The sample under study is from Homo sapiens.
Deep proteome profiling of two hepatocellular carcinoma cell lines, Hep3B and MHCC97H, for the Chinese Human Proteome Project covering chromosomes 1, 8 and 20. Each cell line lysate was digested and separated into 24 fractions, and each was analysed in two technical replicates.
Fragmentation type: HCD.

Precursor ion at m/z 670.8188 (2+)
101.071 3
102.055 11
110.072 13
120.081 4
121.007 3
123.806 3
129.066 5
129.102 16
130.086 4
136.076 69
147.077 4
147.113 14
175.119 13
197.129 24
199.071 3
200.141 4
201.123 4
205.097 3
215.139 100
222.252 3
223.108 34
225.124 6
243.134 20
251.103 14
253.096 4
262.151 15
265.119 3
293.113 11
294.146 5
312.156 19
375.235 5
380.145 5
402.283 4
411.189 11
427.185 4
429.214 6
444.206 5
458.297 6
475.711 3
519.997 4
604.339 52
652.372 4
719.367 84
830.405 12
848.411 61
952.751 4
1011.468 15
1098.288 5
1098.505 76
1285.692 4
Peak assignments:
175.119	y1
262.151	y2
375.235	y3
604.339	y5
719.367	y6
848.411	y7
1011.468	y8
1098.505	y9
243.134	b2
830.405	y7-H2O
225.124	b2-H2O
312.156	b3-H2O
102.055	a1
215.139	a2
201.123	internal IS
223.108	internal SY-CO
251.103	internal SY
265.119	internal YE-CO
293.113	internal YE
380.145	internal SYE
101.071	imm(Q)
136.076	imm(Y)
Candidate: EISYEN[Deamidated]TQISR
Chance of being right: 0.99
Modified residues: deamidation on N6
Precursor mass error: -1.9 ppm
Intensity explained: 79%
Bonds covered: 8 of 10
Protein: UDP-glucose:glycoprotein glucosyltransferase 1 (UGGT1, Q9NYU2)
Organism: Homo sapiens